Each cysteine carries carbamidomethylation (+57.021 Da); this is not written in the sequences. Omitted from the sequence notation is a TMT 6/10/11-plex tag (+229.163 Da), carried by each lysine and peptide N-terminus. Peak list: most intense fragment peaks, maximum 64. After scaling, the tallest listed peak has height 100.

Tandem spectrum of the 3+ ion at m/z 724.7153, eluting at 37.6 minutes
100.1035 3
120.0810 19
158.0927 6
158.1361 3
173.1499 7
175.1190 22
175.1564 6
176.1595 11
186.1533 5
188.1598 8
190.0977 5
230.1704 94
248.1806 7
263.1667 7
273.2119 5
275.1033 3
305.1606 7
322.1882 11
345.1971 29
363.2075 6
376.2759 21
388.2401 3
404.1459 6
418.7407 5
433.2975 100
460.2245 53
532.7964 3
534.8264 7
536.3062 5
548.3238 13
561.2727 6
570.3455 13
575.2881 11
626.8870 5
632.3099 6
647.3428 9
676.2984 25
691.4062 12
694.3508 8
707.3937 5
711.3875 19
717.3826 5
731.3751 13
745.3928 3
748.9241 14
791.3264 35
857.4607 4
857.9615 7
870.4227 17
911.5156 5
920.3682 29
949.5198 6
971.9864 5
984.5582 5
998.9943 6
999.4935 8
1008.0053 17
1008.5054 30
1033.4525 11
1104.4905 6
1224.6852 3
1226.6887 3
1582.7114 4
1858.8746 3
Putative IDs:
1. DDTDDEIAKYDGK, almost certain
PTMs: only the fixed ones | Chemical formula: C85[13C]12H153N18[15N]3O34 | Theoretical neutral mass: 2171.1202 Da | Mass error: +1.8 ppm | Share of listed intensity explained: 63% | Bonds covered: 12 of 12 | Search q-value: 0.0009 | From protein: Calnexin (Canx, P35564) | Protein positions: 92-104 | Protein's organism: Mus musculus | Precursor neutral mass: 2171.124 Da
Fragment matches: y1 376.2759 | y2 433.2975 | y3 548.3238 | y4 711.3875 | y5(2+) 534.8264 | y6(2+) 570.3455 | y7(2+) 626.8870 | y8(2+) 691.4062 | y9(2+) 748.9241 | b1 345.1971 | b2 460.2245 | b3 561.2727 | b4 676.2984 | b5 791.3264 | b6 920.3682 | b7 1033.4525 | b8 1104.4905 | b9(2+) 731.3751 | b11(2+) 870.4227 | int. AKYD 707.3937 | whole tag 230.1704

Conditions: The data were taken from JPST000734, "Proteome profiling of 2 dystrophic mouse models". In terms of species, the sample is from Mus musculus. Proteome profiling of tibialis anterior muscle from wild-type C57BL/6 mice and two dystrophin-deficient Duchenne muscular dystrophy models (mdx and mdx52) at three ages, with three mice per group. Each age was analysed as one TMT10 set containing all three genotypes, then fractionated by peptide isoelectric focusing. Peptides were produced with trypsin as the protease. Tandem mass spectra were obtained on Q Exactive by means of HCD fragmentation.